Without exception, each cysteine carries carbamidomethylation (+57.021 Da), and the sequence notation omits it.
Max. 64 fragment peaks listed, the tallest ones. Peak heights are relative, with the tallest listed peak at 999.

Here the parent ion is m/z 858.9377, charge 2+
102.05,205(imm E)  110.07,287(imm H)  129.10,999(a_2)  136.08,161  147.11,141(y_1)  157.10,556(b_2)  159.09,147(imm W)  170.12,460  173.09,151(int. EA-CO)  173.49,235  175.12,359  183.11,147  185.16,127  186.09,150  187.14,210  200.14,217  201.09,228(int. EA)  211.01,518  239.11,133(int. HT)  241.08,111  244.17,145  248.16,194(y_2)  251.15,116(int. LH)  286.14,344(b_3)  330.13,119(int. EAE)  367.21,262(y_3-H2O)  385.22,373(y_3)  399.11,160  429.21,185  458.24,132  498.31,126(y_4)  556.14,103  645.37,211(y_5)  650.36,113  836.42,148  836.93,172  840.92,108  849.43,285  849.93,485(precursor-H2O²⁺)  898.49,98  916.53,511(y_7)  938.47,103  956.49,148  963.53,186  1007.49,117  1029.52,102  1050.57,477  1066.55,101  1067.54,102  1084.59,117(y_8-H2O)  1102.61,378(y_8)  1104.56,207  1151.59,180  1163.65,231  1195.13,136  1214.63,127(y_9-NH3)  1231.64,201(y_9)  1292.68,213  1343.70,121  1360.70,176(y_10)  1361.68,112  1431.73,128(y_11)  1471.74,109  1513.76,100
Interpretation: GVEAEEWGK[hydroxyisobutyryl]FLHTK
Posterior probability: 90%
PTMs: hydroxyisobutyrylation on K9 | Molecular formula: C79H117N19O24 | Mass error: +5.2 ppm | Matched intensity: 49% | Cleavages seen: 11 of 13 | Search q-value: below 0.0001 | Protein match: Dynamin-1-like protein (Dnm1l, Q8K1M6) | Protein positions: 84-97 | Organism: Mus musculus | Observed mass: 1715.861 Da

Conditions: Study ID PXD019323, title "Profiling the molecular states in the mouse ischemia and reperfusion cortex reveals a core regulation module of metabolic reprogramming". This sample is of Mus musculus origin. The study examines how lactate accumulating during the ischemia stage of ischemic stroke affects brain injury through protein lysine lactylation. Label-free proteome and lactylproteome profiling compared mouse ischemic cortex from sham mice, mice after 6 h ischemia, and mice after 1.5 h ischemia plus 24 h reperfusion, with three replicates per group. Digestion of the proteins employed trypsin. Fragmentation: HCD; instrument: Q Exactive Plus.